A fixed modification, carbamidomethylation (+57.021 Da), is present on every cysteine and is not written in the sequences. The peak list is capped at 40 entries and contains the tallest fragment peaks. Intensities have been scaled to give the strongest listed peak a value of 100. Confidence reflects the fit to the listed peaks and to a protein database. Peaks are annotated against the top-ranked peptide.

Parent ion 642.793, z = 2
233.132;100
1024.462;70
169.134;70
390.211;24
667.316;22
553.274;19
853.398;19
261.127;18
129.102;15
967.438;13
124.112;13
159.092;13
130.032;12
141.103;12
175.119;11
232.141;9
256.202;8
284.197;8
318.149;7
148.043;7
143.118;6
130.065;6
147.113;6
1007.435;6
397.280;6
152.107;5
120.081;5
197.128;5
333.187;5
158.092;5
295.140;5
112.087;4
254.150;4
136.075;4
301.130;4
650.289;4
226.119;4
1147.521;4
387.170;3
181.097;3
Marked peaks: 175.12 -> y1 +R, 232.14 -> y2 +G, 333.19 -> y3 +T, 390.21 -> y4 +G, 553.27 -> y5 +Y, 667.32 -> y6 +N, 853.40 -> y7 +W, 967.44 -> y8 +N, 1024.46 -> y9 +G, 261.13 -> b2 +M(+15.99)I, 318.15 -> b3 +G, 158.09 -> y1-NH3, 650.29 -> y6-NH3, 1007.44 -> y9-NH3, 197.13 -> b2-CH4SO, 254.15 -> b3-CH4SO, 233.13 -> a2, 301.13 -> internal NW, 112.09 -> R-NH3 immonium, 136.08 -> Y immonium, 159.09 -> W immonium
Shortlist:
1. M(+15.99)IGNWNYGTGR: 0.99
Molecular formula: C55H81N17O17S
Calculated mass: 1283.5717 Da
Share of listed intensity explained: 65%
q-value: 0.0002
Protein: Small ribosomal subunit protein uS9 (rpsI, Q0KED8)
Neutral mass: 1283.571 Da

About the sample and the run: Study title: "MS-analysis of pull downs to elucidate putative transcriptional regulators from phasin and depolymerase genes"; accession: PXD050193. Sample origin: Cupriavidus necator H16. The sample: strain: Re2058/pCB113 (derived from H16); material: promoter pull-down eluate from crude protein extract; medium: mineral salts medium with canola oil and urea; treatment: promoter DNA pull-down. The enzyme used for digestion was trypsin. The mass spectrometer was Q Exactive HF. Note that fragments of known charge are reported as if singly charged.